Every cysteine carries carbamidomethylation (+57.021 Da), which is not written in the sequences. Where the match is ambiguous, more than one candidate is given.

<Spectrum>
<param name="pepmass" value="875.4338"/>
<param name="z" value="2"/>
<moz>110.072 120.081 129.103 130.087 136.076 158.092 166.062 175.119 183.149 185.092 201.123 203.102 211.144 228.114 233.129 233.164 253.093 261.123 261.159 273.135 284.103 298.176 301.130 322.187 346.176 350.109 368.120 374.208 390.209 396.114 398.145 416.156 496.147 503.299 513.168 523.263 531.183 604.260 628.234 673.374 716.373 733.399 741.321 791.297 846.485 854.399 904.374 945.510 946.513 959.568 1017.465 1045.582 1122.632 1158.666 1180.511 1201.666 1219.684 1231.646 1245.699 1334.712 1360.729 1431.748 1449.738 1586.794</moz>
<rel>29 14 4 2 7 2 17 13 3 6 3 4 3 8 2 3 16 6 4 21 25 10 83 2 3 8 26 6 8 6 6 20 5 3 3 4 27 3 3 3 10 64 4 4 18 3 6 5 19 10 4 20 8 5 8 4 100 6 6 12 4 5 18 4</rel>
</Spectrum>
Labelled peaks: 175.119: y1 +R; 322.187: y2 +F; 523.263: y4 +SN; 733.399: y6 +PL; 846.485: y7 +I; 959.568: y8 +L; 1122.632: y9 +Y; 1219.684: y10 +P; 1334.712: y11 +D; 1449.738: y12 +D; 1586.794: y13 +H; 301.130: b2 +YH; 416.156: b3 +D; 531.183: b4 +D; 628.234: b5 +P; 791.297: b6 +Y; 1017.465: b8 +LI; 158.092: y1-NH3; 716.373: y6-NH3; 1201.666: y10-H2O; 398.145: b3-H2O; 513.168: b4-H2O; 273.135: a2; 183.149: internal-IP-CO; 201.123: internal-LS; 211.144: internal-IP; 233.129: internal-PY-CO; 253.093: internal-HD; 261.123: internal-PY; 298.176: internal-PLS; 368.120: internal-HDD; 374.208: internal-PYL; 110.072: immonium H; 120.081: immonium F; 136.076: immonium Y
Candidates:
#1 YHDDPYLIPLSNFR: 99%
Modified residues: none
Theoretical neutral mass: 1748.8522 Da
Observed mass: 1748.853 Da
Order not shown by the fragments: P9-L10, S11-N12

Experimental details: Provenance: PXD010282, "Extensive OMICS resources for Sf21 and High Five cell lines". Organisms in this study: Spodoptera frugiperda and Trichoplusia ni. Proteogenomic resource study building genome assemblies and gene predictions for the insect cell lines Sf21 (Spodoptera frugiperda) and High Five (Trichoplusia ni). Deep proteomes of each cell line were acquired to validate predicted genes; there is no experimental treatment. Sample conditions: strain: Sf21; material: cells; extract: tryptic peptides, high pH reversed-phase prefractionated; method: MaxQuant Andromeda peak list, HCD FTMS. The peptides result from digestion with trypsin. The software merged each recognised isotope cluster into one peak at charge 1.